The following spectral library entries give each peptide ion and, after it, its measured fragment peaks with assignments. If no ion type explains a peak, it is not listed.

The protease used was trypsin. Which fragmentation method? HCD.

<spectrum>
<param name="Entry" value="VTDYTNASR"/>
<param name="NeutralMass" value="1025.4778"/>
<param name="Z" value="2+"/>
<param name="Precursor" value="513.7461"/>
<mass>136.076 158.093 173.129 175.119 183.113 189.087 199.072 201.124 216.097 217.082 237.124 245.124 251.103 262.151 265.118 279.098 287.134 298.140 316.150 333.187 356.174 362.135 380.144 404.684 430.205 447.231 450.195 531.254 548.279 693.330 694.318 711.343 808.359 809.342 826.369 909.406 927.417</mass>
<i>24 4 47 14 10 5 2 26 3 9 2 3 8 5 2 3 3 14 6 6 3 3 3 2 4 20 2 2 44 4 3 65 5 4 100 8 56</i>
<ion>"imm(Y)" "y(1)-NH3" "a(2)" "y(1)" "b(2)-H2O" "TD-CO internal" "TD-H2O internal" "b(2)" "TN internal" "TD internal" "YT-CO internal" "y(2)-NH3" "DY-CO internal" "y(2)" "YT internal" "DY internal" "TNA internal" "b(3)-H2O" "b(3)" "y(3)" "y(6)++" "TDY-H2O internal" "TDY internal" "y(7)-H2O++" "y(4)-NH3" "y(4)" "YTNA internal" "y(5)-NH3" "y(5)" "y(6)-H2O" "y(6)-NH3" "y(6)" "y(7)-H2O" "y(7)-NH3" "y(7)" "y(8)-H2O" "y(8)"</ion>
</spectrum>
Conf.: 99%

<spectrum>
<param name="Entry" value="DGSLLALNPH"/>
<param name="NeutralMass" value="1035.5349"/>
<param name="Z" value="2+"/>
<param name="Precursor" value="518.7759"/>
<mass>110.071 145.061 156.077 157.134 173.056 173.129 185.129 199.181 201.123 227.175 228.134 232.093 235.119 240.135 242.077 253.130 258.145 260.088 298.213 299.171 345.178 349.164 350.149 355.161 367.172 373.172 396.227 412.256 463.229 468.247 480.256 534.267 539.282 551.294 647.349 664.379</mass>
<i>14 7 43 6 21 11 5 8 4 3 3 13 32 4 34 100 2 45 2 4 3 3 2 18 9 5 2 4 2 2 12 4 3 34 6 21</i>
<ion>"imm(H)" "a(2)" "y(1)" "LA-CO internal" "b(2)" "SL-CO internal" "LA internal" "LL-CO internal" "SL internal" "LL internal" "LN internal" "a(3)" "y(2)-H2O" "GSL-H2O internal" "b(3)-H2O" "y(2)" "GSL internal" "b(3)" "LLA internal" "ALN internal" "a(4)" "y(3)-H2O" "y(3)-NH3" "b(4)-H2O" "y(3)" "b(4)" "ALNP internal" "LALN internal" "y(4)-NH3" "b(5)-H2O" "y(4)" "y(5)-NH3" "b(6)-H2O" "y(5)" "y(6)-NH3" "y(6)"</ion>
</spectrum>
Conf.: 99%

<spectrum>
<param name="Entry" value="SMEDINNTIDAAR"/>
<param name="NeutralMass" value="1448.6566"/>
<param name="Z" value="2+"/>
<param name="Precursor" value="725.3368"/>
<mass>102.055 104.053 143.082 175.119 191.085 216.098 219.080 227.066 228.134 229.095 229.129 245.077 246.156 261.091 317.193 330.113 330.141 348.123 358.162 376.117 432.221 445.142 463.150 545.304 548.239 576.234 646.351 742.383 743.369 760.395 856.430 857.410 874.438 888.343 970.497 987.522 1084.540 1085.528 1102.550 1213.582 1214.567 1231.593</mass>
<i>6 5 61 17 80 2 49 5 2 3 4 10 7 6 35 2 3 10 3 11 20 5 25 21 5 2 22 5 9 31 6 20 100 2 4 33 2 6 45 7 7 40</i>
<ion>"imm(E)" "imm(M)" "AA internal" "y(1)" "a(2)" "NT internal" "b(2)" "ED-H2O internal" "IN internal" "NN internal" "y(2)-NH3" "ED internal" "y(2)" "ME internal" "y(3)" "b(3)-H2O" "NNT internal" "b(3)" "EDI internal" "MED internal" "y(4)" "b(4)-H2O" "b(4)" "y(5)" "a(5)" "b(5)" "y(6)" "y(7)-H2O" "y(7)-NH3" "y(7)" "y(8)-H2O" "y(8)-NH3" "y(8)" "b(8)-NH3" "y(9)-NH3" "y(9)" "y(10)-H2O" "y(10)-NH3" "y(10)" "y(11)-H2O" "y(11)-NH3" "y(11)"</ion>
</spectrum>
Conf.: 99%

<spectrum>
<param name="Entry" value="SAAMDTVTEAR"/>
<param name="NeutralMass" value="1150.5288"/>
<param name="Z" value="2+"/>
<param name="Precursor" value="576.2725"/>
<mass>104.053 131.082 158.092 159.077 175.120 230.114 246.156 247.076 318.113 375.198 476.247 676.363 773.382 791.389 922.429 993.466</mass>
<i>8 73 10 86 28 77 21 9 8 7 32 73 14 100 59 52</i>
<ion>"imm(M)" "a(2)" "y(1)-NH3" "b(2)" "y(1)" "b(3)" "y(2)" "MD internal" "AMD internal" "y(3)" "y(4)" "y(6)" "y(7)-H2O" "y(7)" "y(8)" "y(9)"</ion>
</spectrum>
Conf.: 99%